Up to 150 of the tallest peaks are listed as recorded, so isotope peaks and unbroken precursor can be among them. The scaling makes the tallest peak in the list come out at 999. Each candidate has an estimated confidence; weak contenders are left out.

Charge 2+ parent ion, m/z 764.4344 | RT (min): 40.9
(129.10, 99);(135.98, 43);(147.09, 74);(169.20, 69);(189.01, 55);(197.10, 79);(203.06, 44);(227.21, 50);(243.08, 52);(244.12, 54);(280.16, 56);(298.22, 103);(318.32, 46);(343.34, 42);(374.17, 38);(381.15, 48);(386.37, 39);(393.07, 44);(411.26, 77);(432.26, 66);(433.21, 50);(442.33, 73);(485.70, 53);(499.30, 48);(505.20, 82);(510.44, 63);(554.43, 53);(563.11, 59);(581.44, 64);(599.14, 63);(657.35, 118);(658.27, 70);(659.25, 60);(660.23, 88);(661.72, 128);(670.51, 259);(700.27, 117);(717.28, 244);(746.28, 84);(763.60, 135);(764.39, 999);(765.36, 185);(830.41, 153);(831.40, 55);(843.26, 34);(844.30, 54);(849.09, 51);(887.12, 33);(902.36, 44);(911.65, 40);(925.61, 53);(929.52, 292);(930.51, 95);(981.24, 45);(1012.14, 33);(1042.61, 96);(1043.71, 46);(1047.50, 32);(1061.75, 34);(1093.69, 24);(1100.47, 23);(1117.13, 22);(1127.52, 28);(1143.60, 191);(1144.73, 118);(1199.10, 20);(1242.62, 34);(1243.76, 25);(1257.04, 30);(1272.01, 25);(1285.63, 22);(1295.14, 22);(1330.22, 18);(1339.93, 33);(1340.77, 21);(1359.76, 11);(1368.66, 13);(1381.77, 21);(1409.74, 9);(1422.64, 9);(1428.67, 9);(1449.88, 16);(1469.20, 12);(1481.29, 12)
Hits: {"STPVTIVLPDTKEK": "high, 99%"}
Calculated mass: 1526.8556 Da | Error: -0.9 ppm | Intensity explained: 34% | Backbone bonds with an ion: 9 of 13 | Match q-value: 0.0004
Peak assignments:
* 147.09 = y(1)+ +K
* 505.20 = y(4)+ +TKE
* 717.28 = y(6)+ +PD
* 830.41 = y(7)+ +L
* 929.52 = y(8)+ +V
* 1042.61 = y(9)+ +I
* 1143.60 = y(10)+ +T
* 1242.62 = y(11)+ +V
* 670.51 = y(12)++ +P
* 189.01 = b(2)+ +ST
* 599.14 = b(6)+
* 1381.77 = b(13)+
* 129.10 = y(1)-H2O+
* 700.27 = y(6)-NH3+
* 1422.64 = y(13)-H2O+
* 831.40 = y(7)+ isotope
* 930.51 = y(8)+ isotope
* 1043.71 = y(9)+ isotope
* 1144.73 = y(10)+ isotope
* 1243.76 = y(11)+ isotope

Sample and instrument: Source organism: Xenopus laevis. The sample: material: egg extract; extract: biotinylated H3.3 N-terminal tail peptide pull-down, streptavidin beads. The sample was digested using trypsin. These are HCD spectra acquired on Orbitrap Fusion. Fragment tolerance: 0.5 m/z.